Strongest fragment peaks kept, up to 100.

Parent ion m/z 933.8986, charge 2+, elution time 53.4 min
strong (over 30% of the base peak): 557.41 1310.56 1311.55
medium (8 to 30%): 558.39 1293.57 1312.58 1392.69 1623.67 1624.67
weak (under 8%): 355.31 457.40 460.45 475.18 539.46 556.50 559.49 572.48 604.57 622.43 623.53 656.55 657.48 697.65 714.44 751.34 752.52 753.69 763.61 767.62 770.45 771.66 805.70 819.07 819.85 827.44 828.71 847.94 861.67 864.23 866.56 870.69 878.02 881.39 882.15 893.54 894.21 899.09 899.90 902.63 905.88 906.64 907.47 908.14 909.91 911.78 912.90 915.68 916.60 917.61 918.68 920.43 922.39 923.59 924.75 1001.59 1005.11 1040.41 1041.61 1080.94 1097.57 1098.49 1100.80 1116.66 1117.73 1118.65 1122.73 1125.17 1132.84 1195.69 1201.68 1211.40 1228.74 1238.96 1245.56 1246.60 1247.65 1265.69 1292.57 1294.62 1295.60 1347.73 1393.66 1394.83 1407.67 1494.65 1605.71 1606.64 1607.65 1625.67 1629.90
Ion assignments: 475.18 (b(4)); 539.46 (y(5)-H2O); 557.41 (y(5)); 558.39 (y(5) M+1); 622.43 (b(5)); 656.55 (y(6)); 657.48 (y(6) M+1); 751.34 (b(6)); 770.45 (y(7)); 827.44 (y(8)); 1001.59 (y(9)); 1040.41 (b(8)); 1097.57 (b(9)); 1116.66 (y(10)); 1117.73 (y(10) M+1); 1211.40 (b(10)); 1245.56 (y(11)); 1246.60 (y(11) M+1); 1292.57 (b(11)-H2O); 1293.57 (b(11)-NH3); 1294.62 (b(11)-NH3 M+1); 1310.56 (b(11)); 1311.55 (b(11) M+1); 1392.69 (y(12)); 1393.66 (y(12) M+1); 1623.67 (b(14)); 1624.67 (b(14) M+1)
Candidates:
1. DDMIFEDC[Propionamide]GNVPSEPK | 90%
Mods: propionamide on C8
Chemical formula: C78H119N19O30S2
Backbone bonds with an ion: 9 of 15
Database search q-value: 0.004
Protein: Sodium/potassium-transporting ATPase subunit beta-1 (Atp1b1, P14094)
Protein positions: 119-134
Species: Mus musculus
Precursor neutral mass: 1865.783 Da
Stretches of unproven order: D1-I4, P12-E14, P15-K16

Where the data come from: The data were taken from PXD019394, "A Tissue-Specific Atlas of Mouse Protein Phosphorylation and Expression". Origin (species): Mus musculus. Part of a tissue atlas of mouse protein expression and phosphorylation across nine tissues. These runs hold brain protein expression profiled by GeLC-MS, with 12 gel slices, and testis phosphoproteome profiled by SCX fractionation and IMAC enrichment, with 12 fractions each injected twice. Recorded for this sample: run type: fraction series; material: brain; extract: whole proteome, in-gel tryptic digest; fraction: 8. Proteins were subjected to digestion with trypsin. Mass spectrometer: LTQ Orbitrap. Fragmentation method: CID. Fragment tolerance: 0.5 m/z.